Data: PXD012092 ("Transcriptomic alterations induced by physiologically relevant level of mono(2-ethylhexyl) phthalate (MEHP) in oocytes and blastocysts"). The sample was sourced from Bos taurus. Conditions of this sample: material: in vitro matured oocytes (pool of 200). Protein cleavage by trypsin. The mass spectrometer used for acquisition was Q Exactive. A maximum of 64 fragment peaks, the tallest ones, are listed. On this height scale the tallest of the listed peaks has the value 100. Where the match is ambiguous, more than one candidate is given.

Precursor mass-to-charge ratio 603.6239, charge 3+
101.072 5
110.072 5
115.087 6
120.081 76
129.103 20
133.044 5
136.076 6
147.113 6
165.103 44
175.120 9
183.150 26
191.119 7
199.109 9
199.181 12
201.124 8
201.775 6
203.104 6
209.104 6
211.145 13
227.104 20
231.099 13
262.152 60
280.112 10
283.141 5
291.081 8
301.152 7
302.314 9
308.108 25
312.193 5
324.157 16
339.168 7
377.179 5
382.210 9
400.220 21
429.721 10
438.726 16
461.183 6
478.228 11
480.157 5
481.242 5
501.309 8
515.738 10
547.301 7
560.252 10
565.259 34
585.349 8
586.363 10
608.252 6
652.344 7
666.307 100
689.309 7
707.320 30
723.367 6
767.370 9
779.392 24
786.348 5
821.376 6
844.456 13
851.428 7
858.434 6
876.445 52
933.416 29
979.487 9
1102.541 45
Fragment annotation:
  666.307 y6
  120.081 imm F
  262.152 y2
  876.445 y8
  1102.541 y10
  565.259 y5
  707.320 b6
  933.416 b8
  183.150 int PL-CO
  308.108 b2
  779.392 y7
  400.220 int GDKV
  227.104 int PE
  438.726 y8^2+
  324.157 int PEP
  211.145 int PL
  478.228 y4
  515.738 b9^2+
  429.721 y8-H2O^2+
  280.112 a2
  199.109 int PE-CO
  175.120 y1
  689.309 b6-H2O
  301.152 int GDK
  608.252 b5
  858.434 y8-H2O
  461.183 int C(+57.02)GDK
  312.193 int PLT
  480.157 b4
  133.044 imm C(cam)
  377.179 y3
Candidates:
  FC(+57.02)GDKVPEPLTSTDSR - 0.99
Mods: carbamidomethylation on C2 | Molecular formula: C76H121N21O28S | Monoisotopic mass: 1807.8411 Da | Bonds covered: 12 of 15 | Protein match: Metalloendopeptidase (TLL2, F1MF35) | Location: 430-445 | Taxon: Bos taurus | Order taken from the database: F1-C2, G3-D4, P7-E8